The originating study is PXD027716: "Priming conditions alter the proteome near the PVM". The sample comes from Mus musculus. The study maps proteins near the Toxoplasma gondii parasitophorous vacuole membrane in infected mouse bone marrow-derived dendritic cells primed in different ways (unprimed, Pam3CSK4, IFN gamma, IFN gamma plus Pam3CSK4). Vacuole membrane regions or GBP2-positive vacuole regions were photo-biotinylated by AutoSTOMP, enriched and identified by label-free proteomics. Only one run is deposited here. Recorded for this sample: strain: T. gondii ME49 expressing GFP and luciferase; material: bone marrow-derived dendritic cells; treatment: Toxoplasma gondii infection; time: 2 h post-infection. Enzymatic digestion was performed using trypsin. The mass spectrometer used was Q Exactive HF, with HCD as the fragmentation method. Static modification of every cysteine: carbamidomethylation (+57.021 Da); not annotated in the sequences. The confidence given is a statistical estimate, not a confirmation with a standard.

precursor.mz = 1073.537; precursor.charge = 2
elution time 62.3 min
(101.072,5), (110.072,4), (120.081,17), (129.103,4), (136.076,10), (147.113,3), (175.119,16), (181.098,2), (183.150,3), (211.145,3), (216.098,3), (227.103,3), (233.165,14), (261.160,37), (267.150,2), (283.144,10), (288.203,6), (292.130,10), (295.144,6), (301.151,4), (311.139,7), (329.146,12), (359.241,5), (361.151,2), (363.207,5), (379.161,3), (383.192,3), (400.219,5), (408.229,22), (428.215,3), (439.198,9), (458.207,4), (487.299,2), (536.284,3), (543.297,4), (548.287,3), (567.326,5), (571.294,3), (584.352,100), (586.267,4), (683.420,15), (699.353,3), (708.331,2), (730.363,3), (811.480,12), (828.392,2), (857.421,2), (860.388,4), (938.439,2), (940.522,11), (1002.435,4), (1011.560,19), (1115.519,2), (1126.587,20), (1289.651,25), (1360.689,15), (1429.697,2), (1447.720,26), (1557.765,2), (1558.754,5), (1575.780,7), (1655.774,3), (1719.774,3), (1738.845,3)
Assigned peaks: 175.119 (y1), 288.203 (y2), 359.241 (y3), 487.299 (y4), 584.352 (y5), 683.420 (y6), 811.480 (y7), 940.522 (y8), 1011.560 (y9), 1126.587 (y10), 1289.651 (y11), 1360.689 (y12), 1447.720 (y13), 1575.780 (y14), 1738.845 (y15), 261.160 (b2), 408.229 (b3), 571.294 (b4), 699.353 (b5), 857.421 (b7), 567.326 (y5-NH3), 1557.765 (y14-H2O), 1558.754 (y14-NH3), 233.165 (a2), 543.297 (a4), 216.098 (int QS), 267.150 (int FF-CO), 283.144 (int FY-CO), 292.130 (int YQ), 295.144 (int FF), 311.139 (int FY), 329.146 (int AEQ), 361.151 (int YQS-H2O), 379.161 (int YQS), 428.215 (int AEQV), 439.198 (int FYQ), 458.207 (int FFY), 586.267 (int FFYQ), 101.072 (imm. Q), 120.081 (imm. F), 136.076 (imm. Y)
Leading candidate: IFFYQSAYDAEQVPQALR
Est. probability: 99%
Monoisotopic mass: 2145.0531 Da | Bonds covered: 16 of 17 | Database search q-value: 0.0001 | Source protein: Neutrophil cytosol factor 4 (Ncf4, P97369) | Residues: 131-148 | Protein's organism: Mus musculus | Observed mass: 2145.059 Da | Order not fixed by the main ion series: I1-F2